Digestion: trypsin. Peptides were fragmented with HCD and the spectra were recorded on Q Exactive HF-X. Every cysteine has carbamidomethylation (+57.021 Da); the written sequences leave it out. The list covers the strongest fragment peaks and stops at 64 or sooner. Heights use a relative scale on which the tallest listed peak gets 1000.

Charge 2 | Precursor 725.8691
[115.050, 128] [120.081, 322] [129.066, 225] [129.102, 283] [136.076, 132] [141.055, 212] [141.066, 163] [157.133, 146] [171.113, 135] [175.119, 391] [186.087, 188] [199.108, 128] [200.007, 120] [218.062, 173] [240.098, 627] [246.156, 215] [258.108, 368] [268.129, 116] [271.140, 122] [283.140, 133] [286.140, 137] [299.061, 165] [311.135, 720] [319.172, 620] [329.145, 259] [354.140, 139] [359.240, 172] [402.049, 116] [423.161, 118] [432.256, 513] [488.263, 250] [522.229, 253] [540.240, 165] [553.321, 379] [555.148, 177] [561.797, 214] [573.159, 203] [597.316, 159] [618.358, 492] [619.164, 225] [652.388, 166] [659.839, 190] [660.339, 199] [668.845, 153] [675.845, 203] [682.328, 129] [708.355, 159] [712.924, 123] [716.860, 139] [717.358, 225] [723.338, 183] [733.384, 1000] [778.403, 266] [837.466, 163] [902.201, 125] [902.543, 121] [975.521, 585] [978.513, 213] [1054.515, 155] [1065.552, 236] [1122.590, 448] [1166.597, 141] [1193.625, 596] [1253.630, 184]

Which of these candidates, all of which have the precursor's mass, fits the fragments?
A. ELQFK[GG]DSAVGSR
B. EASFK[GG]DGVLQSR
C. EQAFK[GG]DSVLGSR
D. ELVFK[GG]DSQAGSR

C

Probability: 99%
Peak labels: {"733.384": "y7", "311.135": "b3-H2O", "240.098": "b2-H2O", "319.172": "y3", "1193.625": "y10", "975.521": "y8", "432.256": "y4", "618.358": "y6", "1122.590": "y9", "175.119": "y1", "258.108": "b2", "120.081": "Imm-F", "329.145": "b3", "488.263": "y8 2+", "717.358": "precursor-NH3 2+", "561.797": "y9 2+", "597.316": "y10 2+", "716.860": "precursor-H2O 2+", "171.113": "internal-LG"}
Probable co-eluting peptide: TPSTSSLSAVTGTSR (2+), giving b2 199.108, b3 286.140, y8 778.403, y11 1065.552, y12 1166.597, y13 1253.630